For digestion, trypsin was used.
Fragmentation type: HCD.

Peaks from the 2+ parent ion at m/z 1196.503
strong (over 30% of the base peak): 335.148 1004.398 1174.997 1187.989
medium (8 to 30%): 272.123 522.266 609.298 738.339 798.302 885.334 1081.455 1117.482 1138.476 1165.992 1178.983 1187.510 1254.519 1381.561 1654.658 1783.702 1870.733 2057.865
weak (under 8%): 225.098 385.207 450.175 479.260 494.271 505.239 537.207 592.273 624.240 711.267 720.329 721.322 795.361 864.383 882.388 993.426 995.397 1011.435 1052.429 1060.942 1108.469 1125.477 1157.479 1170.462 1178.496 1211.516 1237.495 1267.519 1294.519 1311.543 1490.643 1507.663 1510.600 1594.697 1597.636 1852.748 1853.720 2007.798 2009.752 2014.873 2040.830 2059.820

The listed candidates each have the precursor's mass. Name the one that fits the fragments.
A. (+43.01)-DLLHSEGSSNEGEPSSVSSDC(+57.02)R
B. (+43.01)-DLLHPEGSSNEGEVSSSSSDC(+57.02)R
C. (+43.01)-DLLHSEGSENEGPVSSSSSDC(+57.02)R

C - (+43.01)-DLLHSEGSENEGPVSSSSSDC(+57.02)R. Matched fragment ions of the b and y series: 21 for A, 19 for B and 34 for C.

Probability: 99%
Ion assignments: y_2 = 335.148, y_3 = 450.175, y_4 = 537.207, y_5 = 624.240, y_6 = 711.267, y_7 = 798.302, y_8 = 885.334, y_10 = 1081.455, y_11 = 1138.476, y_12 = 1267.519, y_13 = 1381.561, y_14 = 1510.600, y_15 = 1597.636, y_16 = 1654.658, y_17 = 1783.702, y_18 = 1870.733, y_19 = 2007.798, y_19^2 = 1004.398, y_20^2 = 1060.942, y_21^2 = 1117.482, b_2 = 272.123, b_3 = 385.207, b_4 = 522.266, b_5 = 609.298, b_6 = 738.339, b_7 = 795.361, b_8 = 882.388, b_9 = 1011.435, b_10 = 1125.477, b_11 = 1254.519, b_12 = 1311.543, b_14 = 1507.663, b_15 = 1594.697, b_20 = 2057.865, y_18-17 = 1853.720, y_19-18^2 = 995.397, y_20-17^2 = 1052.429, b_6-18 = 720.329, b_8-18 = 864.383, b_9-18 = 993.426, b_11-17 = 1237.495, b_12-17 = 1294.519, b_14-17 = 1490.643, b_20-17 = 2040.830, a_4 = 494.271, precursor-17^2 = 1187.989, internal-HS = 225.098